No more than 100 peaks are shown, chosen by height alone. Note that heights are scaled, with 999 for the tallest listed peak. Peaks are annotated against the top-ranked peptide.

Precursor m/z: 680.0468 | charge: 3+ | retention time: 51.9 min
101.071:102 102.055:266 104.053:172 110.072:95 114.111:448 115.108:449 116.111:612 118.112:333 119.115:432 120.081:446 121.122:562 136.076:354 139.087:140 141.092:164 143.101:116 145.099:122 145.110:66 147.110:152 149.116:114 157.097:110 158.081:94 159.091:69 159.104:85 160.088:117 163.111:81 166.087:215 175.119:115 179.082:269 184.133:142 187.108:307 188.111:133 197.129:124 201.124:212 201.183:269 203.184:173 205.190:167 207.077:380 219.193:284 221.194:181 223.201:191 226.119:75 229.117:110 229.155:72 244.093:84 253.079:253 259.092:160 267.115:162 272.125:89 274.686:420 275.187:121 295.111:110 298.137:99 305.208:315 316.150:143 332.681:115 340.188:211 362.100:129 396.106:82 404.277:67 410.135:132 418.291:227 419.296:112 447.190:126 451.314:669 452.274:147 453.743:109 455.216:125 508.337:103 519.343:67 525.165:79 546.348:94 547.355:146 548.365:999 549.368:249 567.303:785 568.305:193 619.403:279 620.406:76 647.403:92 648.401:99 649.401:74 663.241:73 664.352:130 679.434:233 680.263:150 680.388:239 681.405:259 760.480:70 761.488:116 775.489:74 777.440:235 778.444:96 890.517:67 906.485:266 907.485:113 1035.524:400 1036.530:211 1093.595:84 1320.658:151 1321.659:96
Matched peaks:
- 548.365: y(2)
- 567.303: b(2)
- 451.314: y(1)
- 116.111: tag reporter
- 121.122: tag reporter
- 115.108: tag reporter
- 114.111: tag reporter
- 119.115: tag reporter
- 274.686: y(2)++
- 1035.524: b(6)
- 118.112: tag reporter
- 305.208: intact tag
- 619.403: y(3)
- 102.055: Imm-E
- 906.485: b(5)
- 549.368: y(2) 13C
- 777.440: b(4)
- 1036.530: b(6) 13C
- 568.305: b(2) 13C
- 1320.658: b(9)
- 452.274: b(1)
- 664.352: b(3)
- 275.187: y(2)++ 13C
- 907.485: b(5) 13C
- 778.444: b(4) 13C
- 1321.659: b(9) 13C
- 620.406: y(3) 13C
- 775.489: y(5)
- 890.517: y(6)
Sequences that fit:
* (itraq8)-FDPLEEIDGVAPK(itraq8): confident
PTMs: an iTRAQ 8-plex tag on the N-terminus and an iTRAQ 8-plex tag on K13; Elemental formula: C79[13C]14H148N20[15N]2O28; Theoretical neutral mass: 2037.1244 Da; Mass error: -2.8 ppm; Cleavages seen: 12 of 12; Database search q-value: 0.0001; Protein match: Adipocyte plasma membrane-associated protein (C7M84_014195, A0A3R7SMT7); Species: Penaeus vannamei; Measured neutral mass: 2037.119 Da; Cleavage: one end was not made by the enzyme; Order not fixed by the main ion series: none

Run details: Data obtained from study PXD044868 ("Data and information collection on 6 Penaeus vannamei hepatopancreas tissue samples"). This one is from Penaeus vannamei. Experimental condition: material: hepatopancreas; treatment: white spot syndrome virus infection; time: 12 h post infection. For digestion, trypsin was used. The instrument was Q Exactive HF.